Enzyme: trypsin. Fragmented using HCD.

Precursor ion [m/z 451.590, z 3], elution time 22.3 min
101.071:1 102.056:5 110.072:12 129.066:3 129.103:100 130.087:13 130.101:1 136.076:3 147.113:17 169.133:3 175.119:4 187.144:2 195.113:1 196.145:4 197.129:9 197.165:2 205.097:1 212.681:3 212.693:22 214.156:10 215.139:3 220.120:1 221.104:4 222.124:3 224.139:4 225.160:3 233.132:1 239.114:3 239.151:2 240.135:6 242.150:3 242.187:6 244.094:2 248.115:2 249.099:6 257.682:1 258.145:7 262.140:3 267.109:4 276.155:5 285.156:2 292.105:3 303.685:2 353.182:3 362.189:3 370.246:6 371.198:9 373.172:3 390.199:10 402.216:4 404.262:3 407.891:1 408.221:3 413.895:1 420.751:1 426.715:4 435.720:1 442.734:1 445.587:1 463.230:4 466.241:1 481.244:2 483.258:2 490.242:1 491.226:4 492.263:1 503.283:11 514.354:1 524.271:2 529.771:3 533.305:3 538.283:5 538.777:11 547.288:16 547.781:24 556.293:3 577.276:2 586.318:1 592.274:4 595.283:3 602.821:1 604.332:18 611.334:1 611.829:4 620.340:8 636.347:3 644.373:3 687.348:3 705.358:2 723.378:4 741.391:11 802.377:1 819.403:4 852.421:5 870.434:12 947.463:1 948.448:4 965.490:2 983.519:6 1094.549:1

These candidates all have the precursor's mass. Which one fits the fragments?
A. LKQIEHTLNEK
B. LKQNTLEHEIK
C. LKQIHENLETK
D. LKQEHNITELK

It's A: LKQIEHTLNEK. Compare the matched b and y ions: 15 for A, 8 for B, 10 for C and 9 for D.

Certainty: almost certain, 99%
Peak identities:
101.071: imm(Q)
102.056: imm(E)
110.072: imm(H)
129.103: y1-18
130.087: y1-17
147.113: y1
187.144: int(TL-28)
197.129: int(TL-18)
214.156: int(QI-28)
215.139: int(TL)
221.104: int(HT-18)
225.160: b2-17
239.114: int(HT)
242.150: int(QI)
242.187: b2
244.094: int(NE)
249.099: int(EH-18)
258.145: y2-18
267.109: int(EH)
276.155: y2
370.246: b3
371.198: y6^2+
373.172: y3-17
390.199: y3
413.895: y10^3+
426.715: y7-18^2+
435.720: y7^2+
445.587: prec-18^3+
466.241: int(HTLN)
481.244: int(IEHT)
483.258: y8-18^2+
492.263: y8^2+
503.283: y4
547.288: y9-18^2+
547.781: y9-17^2+
556.293: y9^2+
586.318: y5-18
604.332: y5
611.334: y10-18^2+
611.829: y10-17^2+
620.340: y10^2+
723.378: y6-18
741.391: y6
852.421: y7-18
870.434: y7
983.519: y8
1094.549: y9-17